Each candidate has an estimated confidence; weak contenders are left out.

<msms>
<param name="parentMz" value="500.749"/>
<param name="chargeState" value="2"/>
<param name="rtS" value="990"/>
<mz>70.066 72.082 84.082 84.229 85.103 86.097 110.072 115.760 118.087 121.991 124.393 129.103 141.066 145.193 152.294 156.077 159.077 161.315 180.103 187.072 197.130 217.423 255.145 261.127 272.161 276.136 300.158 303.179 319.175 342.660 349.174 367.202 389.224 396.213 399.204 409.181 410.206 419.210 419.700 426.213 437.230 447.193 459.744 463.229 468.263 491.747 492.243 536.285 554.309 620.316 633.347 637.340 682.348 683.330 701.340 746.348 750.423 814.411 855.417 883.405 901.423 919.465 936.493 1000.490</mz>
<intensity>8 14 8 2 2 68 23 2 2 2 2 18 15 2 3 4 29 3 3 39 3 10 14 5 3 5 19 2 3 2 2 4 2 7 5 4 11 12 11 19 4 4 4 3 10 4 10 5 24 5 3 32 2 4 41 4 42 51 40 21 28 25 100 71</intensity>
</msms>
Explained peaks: 118.087 (y_1 +V), 255.145 (y_2 +H), 426.213 (y_4 +GN), 554.309 (y_5 +K), 701.340 (y_6 +M[Oxidation]), 814.411 (y_7 +I), 187.072 (b_2 +GE), 300.158 (b_3 +I), 447.193 (b_4 +M[Oxidation]), 746.348 (b_7 +KGN), 883.405 (b_8 +H), 409.181 (y_4-17), 637.340 (y_6-64), 342.660 (y_6-17^2), 750.423 (y_7-64), 399.204 (y_7-17^2), 463.229 (y_8-18^2), 682.348 (b_7-64), 159.077 (a_2), 272.161 (a_3), 855.417 (a_8), 491.747 (precursor-18^2), 492.243 (precursor-17^2), 1000.490 (precursor), 261.127 (int. IM[Oxidation]), 276.136 (int. M[Oxidation]K), 389.224 (int. IM[Oxidation]K), 437.230 (int. KGNH), 72.082 (immonium V), 84.082 (immonium K-17), 86.097 (immonium L/I), 110.072 (immonium H)
Best candidate: GEIM[Oxidation]KGNHV
ID confidence: 0.99
Modifications: oxidation on M4 | Molecular formula: C41H69N13O14S | Calculated mass: 999.4808 Da | Explained intensity: 66% | Protein match: Fibroblast growth factor 13 (FGF13, Q92913) | Protein's organism: Homo sapiens | Observed mass: 999.483 Da | Stretches of unproven order: G1-E2, G6-N7

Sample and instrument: The sample is from Homo sapiens. Protease digestion: not performed. MS/MS acquired on orbitrap.